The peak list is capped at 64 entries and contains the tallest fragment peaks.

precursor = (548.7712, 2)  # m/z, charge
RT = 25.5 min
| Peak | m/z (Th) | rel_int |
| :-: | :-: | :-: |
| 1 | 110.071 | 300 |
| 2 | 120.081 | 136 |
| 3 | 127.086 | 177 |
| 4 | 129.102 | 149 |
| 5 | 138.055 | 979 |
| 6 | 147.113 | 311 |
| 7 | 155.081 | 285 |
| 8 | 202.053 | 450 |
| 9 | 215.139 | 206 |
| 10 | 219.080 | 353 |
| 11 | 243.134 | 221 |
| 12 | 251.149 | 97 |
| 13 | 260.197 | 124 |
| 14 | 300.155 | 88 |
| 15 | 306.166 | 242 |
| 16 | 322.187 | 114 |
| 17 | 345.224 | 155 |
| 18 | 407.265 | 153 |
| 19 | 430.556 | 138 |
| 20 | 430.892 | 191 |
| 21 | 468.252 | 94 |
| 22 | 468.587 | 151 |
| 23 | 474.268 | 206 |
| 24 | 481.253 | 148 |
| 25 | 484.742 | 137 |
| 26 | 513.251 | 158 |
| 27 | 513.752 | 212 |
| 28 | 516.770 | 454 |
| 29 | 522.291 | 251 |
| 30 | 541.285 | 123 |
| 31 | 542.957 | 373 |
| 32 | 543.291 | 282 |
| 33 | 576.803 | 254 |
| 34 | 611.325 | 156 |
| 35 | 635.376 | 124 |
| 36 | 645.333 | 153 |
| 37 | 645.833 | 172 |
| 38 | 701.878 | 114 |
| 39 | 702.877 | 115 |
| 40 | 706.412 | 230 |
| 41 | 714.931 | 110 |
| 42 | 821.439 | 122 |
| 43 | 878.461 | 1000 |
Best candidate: AM(+15.99)GDALDFIK
Chance of being right: 0.99
Error: +0.7 ppm; Explained intensity: 41%; Neutral mass: 1095.528 Da; Order not shown by the fragments: none
Fragment matches: imm F = 120.08 | y1-H2O = 129.10 | y1 = 147.11 | b2-CH4SO = 155.08 | b2 = 219.08 | y2 = 260.20 | int DAL = 300.16 | y3 = 407.27 | y9-CH4SO²⁺ = 481.25 | y9²⁺ = 513.25 | precursor-CH4SO²⁺ = 516.77 | y4 = 522.29 | y5 = 635.38 | y6 = 706.41 | y7 = 821.44 | y8 = 878.46

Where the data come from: Metaproteomic analysis of biological traces recovered from historical garments to identify proteins from humans, microbes and other organisms. Thirteen textile samples were analysed. Experimental condition: material: biological traces on historical clothing; extract: SDS-PAGE single band, trypsin digest. Digestion protease: trypsin. Recorded on Orbitrap Astral.